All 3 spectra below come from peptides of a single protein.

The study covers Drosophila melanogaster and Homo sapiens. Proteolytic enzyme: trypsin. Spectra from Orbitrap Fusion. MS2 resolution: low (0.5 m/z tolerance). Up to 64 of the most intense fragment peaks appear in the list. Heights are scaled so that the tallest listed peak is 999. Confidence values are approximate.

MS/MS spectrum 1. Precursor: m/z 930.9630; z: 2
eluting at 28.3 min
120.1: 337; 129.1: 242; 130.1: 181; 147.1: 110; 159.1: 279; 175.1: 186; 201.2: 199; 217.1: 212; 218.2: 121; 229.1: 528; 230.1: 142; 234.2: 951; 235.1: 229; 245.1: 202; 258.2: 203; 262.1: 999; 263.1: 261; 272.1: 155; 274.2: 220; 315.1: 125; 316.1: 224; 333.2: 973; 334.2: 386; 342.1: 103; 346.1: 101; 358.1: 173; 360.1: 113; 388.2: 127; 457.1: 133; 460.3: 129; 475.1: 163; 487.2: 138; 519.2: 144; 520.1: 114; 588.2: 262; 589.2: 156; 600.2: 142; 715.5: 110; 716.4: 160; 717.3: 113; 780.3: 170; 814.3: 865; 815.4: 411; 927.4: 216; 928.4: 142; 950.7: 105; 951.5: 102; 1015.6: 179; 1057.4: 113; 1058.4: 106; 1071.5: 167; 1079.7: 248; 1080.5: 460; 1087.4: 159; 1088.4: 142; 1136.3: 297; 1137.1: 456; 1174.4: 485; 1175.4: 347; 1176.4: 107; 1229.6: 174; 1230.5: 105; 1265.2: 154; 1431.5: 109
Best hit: VEIDMVSC(+57.02)LPETVNVR
Probability: 0.99
Peak identities:
* 175.1 = y1
* 201.2 = a2
* 229.1 = b2
* 274.2 = y2
* 342.1 = b3
* 388.2 = y3
* 457.1 = b4
* 487.2 = y4
* 588.2 = b5 or y5
* 814.3 = y7
* 815.4 = y7 iso1
* 927.4 = y8
* 928.4 = y8 iso1
* 1087.4 = y9
* 1174.4 = y10
* 1175.4 = y10 iso1

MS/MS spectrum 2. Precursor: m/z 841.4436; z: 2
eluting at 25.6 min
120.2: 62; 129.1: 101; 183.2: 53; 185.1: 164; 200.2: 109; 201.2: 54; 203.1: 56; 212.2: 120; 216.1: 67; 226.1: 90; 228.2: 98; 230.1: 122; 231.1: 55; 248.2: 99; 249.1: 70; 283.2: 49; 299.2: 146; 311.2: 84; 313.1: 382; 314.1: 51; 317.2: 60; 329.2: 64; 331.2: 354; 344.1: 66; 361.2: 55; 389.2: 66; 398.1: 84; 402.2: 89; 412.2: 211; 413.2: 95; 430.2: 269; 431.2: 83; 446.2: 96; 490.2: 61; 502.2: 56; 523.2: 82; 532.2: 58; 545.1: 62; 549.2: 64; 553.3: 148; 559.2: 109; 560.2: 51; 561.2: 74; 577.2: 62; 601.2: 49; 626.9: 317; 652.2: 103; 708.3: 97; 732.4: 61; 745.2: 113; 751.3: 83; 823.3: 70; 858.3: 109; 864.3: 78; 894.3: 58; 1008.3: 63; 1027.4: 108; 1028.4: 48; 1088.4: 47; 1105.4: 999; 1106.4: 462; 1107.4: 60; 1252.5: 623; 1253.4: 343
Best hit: TTQVPQYLVEAGFTK
Probability: 0.99
Peak identities:
* 120.2 = imm(F)
* 129.1 = y1-H2O
* 185.1 = b2-H2O
* 203.1 = b2
* 230.1 = y2-H2O
* 248.2 = y2
* 313.1 = b3-H2O
* 331.2 = b3
* 402.2 = a4
* 412.2 = b4-H2O
* 430.2 = b4
* 431.2 = b4 iso1
* 523.2 = y5
* 626.9 = y11++
* 652.2 = y6
* 751.3 = y7
* 864.3 = y8
* 1027.4 = y9
* 1028.4 = y9 iso1
* 1252.5 = y11
* 1253.4 = y11 iso1

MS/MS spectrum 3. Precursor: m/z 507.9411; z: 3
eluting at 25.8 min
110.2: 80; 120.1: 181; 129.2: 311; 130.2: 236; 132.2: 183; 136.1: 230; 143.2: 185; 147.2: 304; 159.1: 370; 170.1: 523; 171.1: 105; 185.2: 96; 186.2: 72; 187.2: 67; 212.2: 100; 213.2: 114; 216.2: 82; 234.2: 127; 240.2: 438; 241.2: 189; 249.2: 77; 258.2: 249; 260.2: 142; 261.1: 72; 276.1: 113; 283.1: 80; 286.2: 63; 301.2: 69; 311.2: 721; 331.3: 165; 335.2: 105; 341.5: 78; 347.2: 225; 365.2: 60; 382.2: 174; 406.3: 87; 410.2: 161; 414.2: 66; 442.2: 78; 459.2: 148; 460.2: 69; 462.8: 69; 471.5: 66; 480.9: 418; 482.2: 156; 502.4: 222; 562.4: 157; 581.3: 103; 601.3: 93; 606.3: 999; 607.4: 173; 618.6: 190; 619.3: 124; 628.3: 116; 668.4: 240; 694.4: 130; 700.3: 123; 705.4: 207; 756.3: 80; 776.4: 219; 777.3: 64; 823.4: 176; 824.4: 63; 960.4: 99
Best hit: WVLYHELVFTSK
Probability: 0.99
Peak identities:
* 110.2 = imm(H)
* 120.1 = imm(F)
* 129.2 = y1-H2O
* 136.1 = imm(Y)
* 147.2 = y1
* 159.1 = imm(W)
* 216.2 = y2-H2O
* 234.2 = y2
* 258.2 = a2
* 286.2 = b2
* 335.2 = y3
* 471.5 = b7++
* 480.9 = y8++
* 482.2 = y4
* 562.4 = b4 or y9++
* 581.3 = y5
* 619.3 = y10++
* 668.4 = y11++
* 694.4 = y6
* 823.4 = y7
* 824.4 = y7 iso1
* 960.4 = y8

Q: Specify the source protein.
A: RNA helicase (l(2)37Cb, Q9VIZ3, Drosophila melanogaster).

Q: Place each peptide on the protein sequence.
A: TTQVPQYLVEAGFTK (282-296), VEIDMVSCLPETVNVR (778-793), WVLYHELVFTSK (837-848).

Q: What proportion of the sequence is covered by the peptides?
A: Residues covered: 43; residues in the protein: 894; coverage: 5%.